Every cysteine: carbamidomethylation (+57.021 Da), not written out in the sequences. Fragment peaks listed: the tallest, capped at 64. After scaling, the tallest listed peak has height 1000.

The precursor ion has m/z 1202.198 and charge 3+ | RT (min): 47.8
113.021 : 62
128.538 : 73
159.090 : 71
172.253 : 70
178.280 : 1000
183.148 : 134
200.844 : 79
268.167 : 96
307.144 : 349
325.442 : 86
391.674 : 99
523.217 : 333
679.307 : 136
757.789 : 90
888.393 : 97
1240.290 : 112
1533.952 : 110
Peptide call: GEGPIWLDNLHCTGNEATLAACTSNGWGVTDCK (about even)
Observed mass: 3603.572 Da
Assigned peaks:
307.144: y2+
523.217: y4+
679.307: y6+
888.393: b16-H2O++
268.167: GPI internal
159.090: imm(W)

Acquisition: The sample derives from Homo sapiens. The study asks how leader and follower cell subpopulations, isolated from a collectively invading cancer cell population by image-guided selection (SaGA), communicate during cooperative invasion. Conditioned media from the two subpopulations were compared by label-free proteomics to define differences in their secreted proteins. Recorded for this sample: material: conditioned medium; strain: leader subpopulation. The protease here was trypsin. Acquired on Thermo Orbitrap Fusion Lumos Tribrid with HCD.